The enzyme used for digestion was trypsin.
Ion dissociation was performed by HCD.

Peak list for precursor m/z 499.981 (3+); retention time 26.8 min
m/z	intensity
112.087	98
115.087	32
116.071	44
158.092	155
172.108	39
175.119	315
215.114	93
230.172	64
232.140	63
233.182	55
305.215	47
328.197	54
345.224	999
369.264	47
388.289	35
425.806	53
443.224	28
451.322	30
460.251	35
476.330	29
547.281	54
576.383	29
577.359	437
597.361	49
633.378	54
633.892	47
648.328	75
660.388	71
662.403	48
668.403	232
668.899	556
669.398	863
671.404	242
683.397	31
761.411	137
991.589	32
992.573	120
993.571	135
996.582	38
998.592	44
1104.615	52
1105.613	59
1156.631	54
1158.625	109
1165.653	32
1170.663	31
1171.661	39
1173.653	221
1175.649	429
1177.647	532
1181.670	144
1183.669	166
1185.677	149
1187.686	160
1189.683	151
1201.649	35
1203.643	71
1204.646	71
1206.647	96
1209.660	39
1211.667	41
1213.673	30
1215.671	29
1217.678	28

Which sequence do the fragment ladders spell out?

Neutral precursor mass: 1496.921 Da, from m/z 499.981 at charge 3+.

The y series goes from the C-terminus, and its starting value is water plus a proton (19.018):
y1 175.119: +156.101 = R
y2 232.140: +57.021 = G
y3 345.224: +113.084 = L/I
y4 460.251: +115.027 = D
y5 547.281: +87.030 = S
y6 648.328: +101.047 = T
y7 761.411: +113.083 = L/I
MH+ minus the last y ion: 736.52 = K(+304.21) with the terminal +304.21

The matched peptide reads [+304.2071]-K[+304.2071]LTSDLGR and has a calculated mass of 1496.917 Da. Caveat: nothing in these steps tells L from I.

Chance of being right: 99%
Annotation: y3 345.224 | b5 2+ 577.359 | y1 175.119 | y1-NH3 158.092 | y7 761.411 | imm R-NH3 112.087 | y2-NH3 215.114 | y6 648.328 | y2 232.140 | y3-NH3 328.197 | y5 547.281 | b2 2+ 425.806 | b7 2+ 662.403 | whole tag 305.215 | b1 2+ 369.264 | b6 2+ 633.892 | y4 460.251 | b3 2+ 476.330 | y4-NH3 443.224